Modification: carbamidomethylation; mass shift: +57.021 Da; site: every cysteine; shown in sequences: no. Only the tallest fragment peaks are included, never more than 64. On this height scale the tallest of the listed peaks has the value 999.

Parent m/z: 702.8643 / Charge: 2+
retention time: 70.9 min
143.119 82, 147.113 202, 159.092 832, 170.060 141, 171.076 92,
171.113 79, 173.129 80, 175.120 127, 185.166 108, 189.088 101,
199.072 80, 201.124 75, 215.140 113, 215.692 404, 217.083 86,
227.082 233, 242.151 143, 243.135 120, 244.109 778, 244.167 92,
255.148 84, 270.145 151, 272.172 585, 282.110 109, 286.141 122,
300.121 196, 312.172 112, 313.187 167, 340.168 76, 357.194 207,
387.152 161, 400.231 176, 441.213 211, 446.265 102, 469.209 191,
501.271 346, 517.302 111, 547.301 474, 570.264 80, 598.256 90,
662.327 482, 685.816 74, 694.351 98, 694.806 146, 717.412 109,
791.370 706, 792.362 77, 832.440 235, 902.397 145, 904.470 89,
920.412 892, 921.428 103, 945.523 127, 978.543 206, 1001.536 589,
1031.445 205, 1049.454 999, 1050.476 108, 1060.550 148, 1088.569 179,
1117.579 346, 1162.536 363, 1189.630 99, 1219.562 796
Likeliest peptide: SSLGEVDTVAGLEK - 0.90
Theoretical neutral mass: 1403.7144 Da
Explained intensity: 10%
Bonds covered: 7 of 13
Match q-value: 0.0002
Protein's organism: Bos taurus
Neutral mass: 1403.714 Da
Order not fixed by the main ion series: S1-L3, E5-V6, T8-V9, G11-E13
What each peak is: y(1) (147.113), b(3)-H2O (270.145), y(4) (446.265), y(5) (517.302), precursor-NH3 2+ (694.351), y(7) (717.412), y(8) (832.440), y(10) (1060.550), y(11) (1117.579)
Another precursor seems to contribute: WGLEEEDFQPR [z=2] - y(1) (175.120), b(2) (244.109), y(2) (272.172), b(3) (357.194), y(3) (400.231), y(4) (547.301), y(5) (662.327), y(6) (791.370), y(7) (920.412), y(8) (1049.454), y(9) (1162.536), y(10) (1219.562)

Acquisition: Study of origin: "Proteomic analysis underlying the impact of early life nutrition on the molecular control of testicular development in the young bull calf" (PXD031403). The biological source of the sample is Bos taurus. Experimental condition: material: testes parenchyma. The digestion used trypsin. The measurements used Q Exactive as the mass spectrometer and HCD for fragmentation.